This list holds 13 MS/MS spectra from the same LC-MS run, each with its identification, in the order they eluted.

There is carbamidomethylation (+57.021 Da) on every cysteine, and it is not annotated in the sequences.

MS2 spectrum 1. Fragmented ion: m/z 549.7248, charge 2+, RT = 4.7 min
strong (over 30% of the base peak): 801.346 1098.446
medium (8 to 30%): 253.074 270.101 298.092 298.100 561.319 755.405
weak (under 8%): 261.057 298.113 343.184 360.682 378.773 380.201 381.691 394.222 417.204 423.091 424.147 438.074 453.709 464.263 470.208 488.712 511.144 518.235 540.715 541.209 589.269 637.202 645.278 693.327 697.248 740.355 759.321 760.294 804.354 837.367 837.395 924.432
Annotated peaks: 518.235: y(5), 589.269: y(6) +A, 801.346: y(8) +PD, 298.100: b(2) +CH, 270.101: a(2), 540.715: prec-H2O++, 541.209: prec-NH3++
First choice: CHPDANGGDR
Match confidence: 0.90
Monoisotopic mass: 1097.4309 Da | Error: +3.8 ppm | Bond coverage: 3 of 9 | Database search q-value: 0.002

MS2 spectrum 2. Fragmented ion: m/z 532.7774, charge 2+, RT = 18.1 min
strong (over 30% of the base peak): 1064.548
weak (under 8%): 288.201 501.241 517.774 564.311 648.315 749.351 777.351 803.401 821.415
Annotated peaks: 288.201: y(2) +IR, 564.311: y(4) +FE, 821.415: y(6) +EQ, 501.241: b(4), 648.315: b(5) +F, 777.351: b(6) +E, 803.401: y(6)-H2O, 749.351: a(6), 1064.548: prec
First choice: SREQFEIR
Match confidence: 0.90
Monoisotopic mass: 1063.5411 Da | Error: -0.8 ppm | Bond coverage: 4 of 7 | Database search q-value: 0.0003

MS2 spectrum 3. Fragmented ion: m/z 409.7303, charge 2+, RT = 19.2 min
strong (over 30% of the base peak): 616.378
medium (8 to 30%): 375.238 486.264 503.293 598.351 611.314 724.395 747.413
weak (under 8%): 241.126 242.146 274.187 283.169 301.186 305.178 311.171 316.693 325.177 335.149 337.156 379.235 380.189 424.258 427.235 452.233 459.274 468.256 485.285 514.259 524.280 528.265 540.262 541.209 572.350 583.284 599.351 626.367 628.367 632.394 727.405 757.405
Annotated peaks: 274.187: y(2) +VR, 375.238: y(3) +T, 503.293: y(4) +Q, 616.378: y(5) +L, 747.413: y(6) +M, 485.285: y(4)-H2O, 486.264: y(4)-NH3, 599.351: y(5)-NH3
First choice: AMLQTVR
Match confidence: 0.99
Monoisotopic mass: 817.4480 Da | Error: -2.4 ppm | Bond coverage: 5 of 6 | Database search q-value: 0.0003

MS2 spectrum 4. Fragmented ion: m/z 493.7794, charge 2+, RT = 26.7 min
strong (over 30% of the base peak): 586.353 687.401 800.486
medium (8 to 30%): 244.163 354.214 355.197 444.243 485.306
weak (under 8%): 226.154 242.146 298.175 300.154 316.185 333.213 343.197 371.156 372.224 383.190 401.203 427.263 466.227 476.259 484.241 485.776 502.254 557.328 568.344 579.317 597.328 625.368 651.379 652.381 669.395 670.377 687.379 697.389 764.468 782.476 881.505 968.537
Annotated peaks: 244.163: y(2) +PK, 372.224: y(3) +Q, 485.306: y(4) +L, 586.353: y(5) +T, 687.401: y(6) +T, 800.486: y(7) +L, 300.154: b(3) +DAL, 401.203: b(4) +T, 502.254: b(5) +T, 226.154: y(2)-H2O, 354.214: y(3)-H2O, 355.197: y(3)-NH3, 568.344: y(5)-H2O, 669.395: y(6)-H2O, 670.377: y(6)-NH3, 782.476: y(7)-H2O, 427.263: y(8)-H2O++, 383.190: b(4)-H2O, 484.241: b(5)-H2O, 597.328: b(6)-H2O, 298.175: internal-LTT-H2O, 316.185: internal-LTT, 343.197: internal-TLQ, 444.243: internal-TTLQ
First choice: DALTTLQPK
Match confidence: 0.99
Monoisotopic mass: 985.5444 Da | Error: -0.2 ppm | Bond coverage: 6 of 8 | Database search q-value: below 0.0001

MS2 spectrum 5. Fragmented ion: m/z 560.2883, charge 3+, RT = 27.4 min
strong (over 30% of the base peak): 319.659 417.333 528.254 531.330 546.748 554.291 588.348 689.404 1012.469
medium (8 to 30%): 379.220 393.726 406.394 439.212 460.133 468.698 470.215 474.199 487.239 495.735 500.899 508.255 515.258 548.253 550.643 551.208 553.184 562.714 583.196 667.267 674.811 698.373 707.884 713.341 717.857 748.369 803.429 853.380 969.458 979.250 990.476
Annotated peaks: 531.330: y(5), 588.348: y(6) +G, 689.404: y(7) +T, 803.429: y(8) +N, 990.476: b(9), 495.735: b(9)++, 554.291: prec-H2O+++, 548.253: internal-FRED
First choice: ALFREDGSNTGSGLVR
Match confidence: 0.90
Monoisotopic mass: 1677.8434 Da | Error: -0.2 ppm | Bond coverage: 4 of 15 | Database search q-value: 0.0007

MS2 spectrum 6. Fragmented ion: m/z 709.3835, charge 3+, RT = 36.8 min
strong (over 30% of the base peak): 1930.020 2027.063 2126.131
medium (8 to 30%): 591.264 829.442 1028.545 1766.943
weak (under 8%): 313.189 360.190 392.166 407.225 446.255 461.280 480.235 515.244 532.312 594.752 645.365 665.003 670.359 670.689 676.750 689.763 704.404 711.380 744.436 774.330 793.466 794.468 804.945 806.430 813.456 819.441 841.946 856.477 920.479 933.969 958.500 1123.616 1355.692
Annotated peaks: 446.255: y(4), 793.466: y(7) +PLH, 461.280: y(8)++ +K, 1123.616: y(10) +SD, 804.945: y(14)++, 1766.943: y(16) +GT, 1930.020: y(17) +Y, 2027.063: y(18) +P, 360.190: b(3) +VPY, 744.436: b(7), 933.969: b(17)++, 2126.131: prec, 645.365: internal-PYGTLL, 794.468: y(7) isotope
First choice: VPYGTLLCVSDKPLHGEIK
Match confidence: 0.99
Monoisotopic mass: 2125.1242 Da | Error: +2.1 ppm | Bond coverage: 10 of 18 | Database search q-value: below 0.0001
Further peaks fit a co-eluting peptide: M[Oxidation]MIAQPLEVTDR, charge 2, m/z 710.35; its peaks: 392.166: b(3), 591.264: b(5), 829.442: y(7), 1028.545: y(9)

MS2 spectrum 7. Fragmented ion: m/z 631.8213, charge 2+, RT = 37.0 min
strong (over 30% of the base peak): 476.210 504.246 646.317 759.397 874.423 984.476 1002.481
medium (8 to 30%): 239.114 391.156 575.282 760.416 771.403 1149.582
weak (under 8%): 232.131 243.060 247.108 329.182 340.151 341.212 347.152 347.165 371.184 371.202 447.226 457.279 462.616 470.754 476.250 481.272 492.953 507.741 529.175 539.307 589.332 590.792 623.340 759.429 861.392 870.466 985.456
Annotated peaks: 347.165: y(3) +GDR, 476.210: y(4) +E, 646.317: y(6) +GI, 759.397: y(7) +L, 874.423: y(8) +D, 1002.481: y(9) +Q, 575.282: y(10)++ +F, 504.246: b(4), 984.476: y(9)-H2O, 985.456: y(9)-NH3, 371.202: b(3)-H2O, 476.250: a(4)
First choice: LFQDLGIEGDR
Match confidence: 0.99
Monoisotopic mass: 1261.6303 Da | Error: -1.8 ppm | Bond coverage: 7 of 10 | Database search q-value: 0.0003

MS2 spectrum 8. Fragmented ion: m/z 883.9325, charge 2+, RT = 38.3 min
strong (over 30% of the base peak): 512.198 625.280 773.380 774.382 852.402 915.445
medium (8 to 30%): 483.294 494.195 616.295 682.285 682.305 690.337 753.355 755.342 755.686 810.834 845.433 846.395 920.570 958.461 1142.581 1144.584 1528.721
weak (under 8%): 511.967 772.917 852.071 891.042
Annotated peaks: 773.380: y(7), 915.445: y(9) +AA, 1142.581: y(12) +GAV, 512.198: b(5), 625.280: b(6) +I, 682.305: b(7) +G, 753.355: b(8) +A, 852.402: b(9) +V, 494.195: b(5)-H2O
First choice: [Gln->pyro-Glu]-QEAEAIGAVAAPTDVADR
Match confidence: 0.90
Monoisotopic mass: 1765.8483 Da | Error: +1.2 ppm | Bond coverage: 6 of 17 | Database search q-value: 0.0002

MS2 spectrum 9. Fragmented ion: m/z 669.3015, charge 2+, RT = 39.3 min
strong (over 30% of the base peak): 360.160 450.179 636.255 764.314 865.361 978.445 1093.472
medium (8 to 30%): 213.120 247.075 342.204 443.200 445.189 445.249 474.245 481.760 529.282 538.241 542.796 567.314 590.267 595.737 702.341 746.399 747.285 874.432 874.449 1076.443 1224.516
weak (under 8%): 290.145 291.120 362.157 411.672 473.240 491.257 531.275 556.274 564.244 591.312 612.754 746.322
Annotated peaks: 290.145: y(2) +DR, 450.179: y(3) +C, 636.255: y(4) +W, 764.314: y(5) +Q, 865.361: y(6) +T, 978.445: y(7) +L, 1093.472: y(8) +D, 1224.516: y(9) +M, 612.754: y(9)++, 360.160: b(3) +LMD, 473.240: b(4) +L, 702.341: b(6) +TQ, 747.285: y(5)-NH3, 1076.443: y(8)-NH3, 538.241: y(8)-H2O++, 556.274: b(5)-H2O, 445.249: a(4), 247.075: internal-MD
First choice: LMDLTQWCDR
Match confidence: 0.99
Monoisotopic mass: 1336.5904 Da | Error: -1.5 ppm | Bond coverage: 8 of 9 | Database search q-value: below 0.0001

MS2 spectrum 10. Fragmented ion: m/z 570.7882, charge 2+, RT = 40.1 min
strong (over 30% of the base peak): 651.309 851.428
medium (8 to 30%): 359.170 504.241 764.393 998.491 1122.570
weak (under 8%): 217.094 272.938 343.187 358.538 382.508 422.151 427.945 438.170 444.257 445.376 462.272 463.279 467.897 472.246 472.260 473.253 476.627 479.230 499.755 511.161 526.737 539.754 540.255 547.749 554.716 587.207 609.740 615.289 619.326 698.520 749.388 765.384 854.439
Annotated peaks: 504.241: y(4), 651.309: y(5) +F, 764.393: y(6) +I, 851.428: y(7) +S, 998.491: y(8) +F, 499.755: y(8)++, 359.170: b(4)-H2O, 472.260: b(5)-H2O, 619.326: b(6)-H2O
First choice: AAFSIFEAER
Match confidence: 0.99
Monoisotopic mass: 1139.5611 Da | Error: +0.6 ppm | Bond coverage: 5 of 9 | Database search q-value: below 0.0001

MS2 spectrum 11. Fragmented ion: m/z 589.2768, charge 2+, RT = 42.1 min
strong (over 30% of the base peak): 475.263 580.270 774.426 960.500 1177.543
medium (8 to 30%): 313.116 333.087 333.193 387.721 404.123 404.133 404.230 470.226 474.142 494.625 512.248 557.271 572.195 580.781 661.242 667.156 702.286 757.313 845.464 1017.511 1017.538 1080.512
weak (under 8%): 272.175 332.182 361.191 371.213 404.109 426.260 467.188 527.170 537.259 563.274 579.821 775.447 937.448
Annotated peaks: 333.193: y(2) +WK, 404.230: y(3) +A, 475.263: y(4) +A, 774.426: y(6) +WL, 387.721: y(6)++, 845.464: y(7) +A, 960.500: y(8) +D, 1017.511: y(9) +G, 333.087: b(3) +CGD, 404.123: b(4) +A, 572.195: b(5)-H2O, 580.270: prec-H2O++, 1177.543: prec
First choice: CGDAWLAAWK
Match confidence: 0.99
Monoisotopic mass: 1176.5386 Da | Error: +0.4 ppm | Bond coverage: 7 of 9 | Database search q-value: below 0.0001

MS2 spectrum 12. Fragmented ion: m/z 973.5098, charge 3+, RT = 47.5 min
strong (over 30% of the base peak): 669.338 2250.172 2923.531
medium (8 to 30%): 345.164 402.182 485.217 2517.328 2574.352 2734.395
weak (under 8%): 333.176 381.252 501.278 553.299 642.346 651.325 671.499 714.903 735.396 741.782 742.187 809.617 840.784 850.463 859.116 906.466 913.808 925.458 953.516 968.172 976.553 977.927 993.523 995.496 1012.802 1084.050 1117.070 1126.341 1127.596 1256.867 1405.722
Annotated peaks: 333.176: y(3) +DAK, 735.396: y(14)++, 2250.172: y(22), 2517.328: y(25) +PGL, 2574.352: y(26) +G, 2734.395: y(27) +C, 345.164: b(3) +IAC, 402.182: b(4) +G, 669.338: b(7) +PGL, 993.523: b(11), 995.496: b(20)++, 1117.070: y(22)-NH3++, 651.325: b(7)-H2O, 553.299: internal-PAGVID
First choice: IACGPGLPAGVIDLDRSPAENIQAVADAK
Match confidence: 0.90
Monoisotopic mass: 2917.4968 Da | Error: +3.7 ppm | Bond coverage: 8 of 28 | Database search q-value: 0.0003

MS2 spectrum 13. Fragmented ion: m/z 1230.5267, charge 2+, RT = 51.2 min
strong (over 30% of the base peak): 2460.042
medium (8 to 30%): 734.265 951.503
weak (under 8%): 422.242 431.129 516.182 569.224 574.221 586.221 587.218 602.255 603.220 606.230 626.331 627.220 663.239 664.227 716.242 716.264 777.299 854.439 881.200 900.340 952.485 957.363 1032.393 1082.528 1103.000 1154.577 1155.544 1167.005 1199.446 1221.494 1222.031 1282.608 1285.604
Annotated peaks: 422.242: y(3) +QFK, 626.331: y(5) +FG, 854.439: y(7) +EV, 951.503: y(8) +P, 1082.528: y(9) +M, 1282.608: y(11) +EA, 663.239: b(6), 734.265: b(7) +A, 716.264: b(7)-H2O, 900.340: b(9)-H2O, 1221.494: prec-H2O++, 1222.031: prec-NH3++, 2460.042: prec, 574.221: internal-PSMEE
First choice: EEMGDTAPSMEEAMPEVFGQFK
Match confidence: 0.90
Monoisotopic mass: 2459.0331 Da | Error: +2.3 ppm | Bond coverage: 8 of 21 | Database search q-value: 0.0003

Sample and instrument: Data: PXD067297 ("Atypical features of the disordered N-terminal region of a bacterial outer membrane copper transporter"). Sample species: Caulobacter vibrioides NA1000. Experimental condition: strain: NA1000; medium: PYE. Cleavage enzyme: trypsin. The peptides were measured on timsTOF Pro.